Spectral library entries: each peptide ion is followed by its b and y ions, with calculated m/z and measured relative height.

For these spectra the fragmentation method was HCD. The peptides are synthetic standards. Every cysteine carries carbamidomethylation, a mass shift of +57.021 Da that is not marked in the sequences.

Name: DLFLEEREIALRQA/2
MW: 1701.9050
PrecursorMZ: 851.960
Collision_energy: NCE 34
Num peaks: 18
218.114 9 y2
229.118 32 b2
374.215 9 y3
376.187 32 b3
478.785 32 y8++
487.299 9 y4
543.307 36 y9++
558.336 14 y5
664.370 5 y11++
671.420 14 y6
737.904 9 y12++
743.407 32 b12++
794.446 100 y13++
800.462 9 y7
807.436 9 b13++
1032.500 5 b8
1145.584 5 b9
1216.621 5 b10

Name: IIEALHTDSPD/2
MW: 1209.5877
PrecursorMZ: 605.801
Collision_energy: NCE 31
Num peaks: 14
227.175 52 b2
231.098 100 y2
318.130 13 y3
356.218 8 b3
427.255 7 b4
540.339 4 b5
671.263 24 y6
677.398 7 b6
784.347 11 y7
855.384 20 y8
893.473 12 b8
980.505 33 b9
984.427 96 y9
1097.511 20 y10

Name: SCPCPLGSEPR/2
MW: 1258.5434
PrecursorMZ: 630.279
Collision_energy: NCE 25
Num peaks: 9
248.070 28 b2
272.172 4 y2
505.153 5 b4
506.748 100 y9++
545.268 4 y5
586.763 3 y10++
755.405 22 y7
915.435 2 y8
1012.488 50 y9